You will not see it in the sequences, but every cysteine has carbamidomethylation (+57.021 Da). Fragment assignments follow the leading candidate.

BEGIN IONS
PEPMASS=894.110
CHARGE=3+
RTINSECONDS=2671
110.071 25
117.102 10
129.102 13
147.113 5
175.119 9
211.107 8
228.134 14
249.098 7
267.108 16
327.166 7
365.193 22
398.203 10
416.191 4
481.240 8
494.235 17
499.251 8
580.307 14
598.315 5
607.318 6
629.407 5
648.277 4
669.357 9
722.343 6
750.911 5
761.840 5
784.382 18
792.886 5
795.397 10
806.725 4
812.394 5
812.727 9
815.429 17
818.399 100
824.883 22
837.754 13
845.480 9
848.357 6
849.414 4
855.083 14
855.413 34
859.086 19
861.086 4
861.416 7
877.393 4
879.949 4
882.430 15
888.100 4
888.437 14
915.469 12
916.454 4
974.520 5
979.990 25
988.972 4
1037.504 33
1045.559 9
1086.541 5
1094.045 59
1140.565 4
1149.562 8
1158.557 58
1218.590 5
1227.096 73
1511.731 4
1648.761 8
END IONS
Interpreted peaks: 175.119 -> y1, 629.407 -> y5, 845.480 -> y7, 974.520 -> y8, 1045.559 -> y9, 750.911 -> y13++, 815.429 -> y14++, 879.949 -> y15++, 915.469 -> y16++, 979.990 -> y17++, 1037.504 -> y18++, 1094.045 -> y19++, 1158.557 -> y20++, 1227.096 -> y21++, 818.399 -> y21+++, 861.086 -> y22+++, 228.134 -> b2, 365.193 -> b3, 494.235 -> b4, 607.318 -> b5, 722.343 -> b6, 761.840 -> b13++, 1149.562 -> y20-H2O++, 1218.590 -> y21-NH3++, 211.107 -> b2-NH3, 888.100 -> p-H2O+++, 888.437 -> p-NH3+++, 249.098 -> int HE-H2O, 267.108 -> int HE, 110.071 -> H immonium, 861.416 -> y22+++ isotope
Call: VQHELDEAEERADIAESQ[Deamidated]VNKLR
Match confidence: 90%
Next best: VQHELDEAEERADIAESQVN[Deamidated]KLR, probability 5%
Modifications: deamidation on Q18 | Monoisotopic mass: 2679.3100 Da

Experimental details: Origin (species): Homo sapiens. Sample conditions: material: right atrium biopsy; clinical group: mitral valve regurgitation; fraction: 4. The digesting enzyme was trypsin. Data were collected with HCD fragmentation on Q Exactive.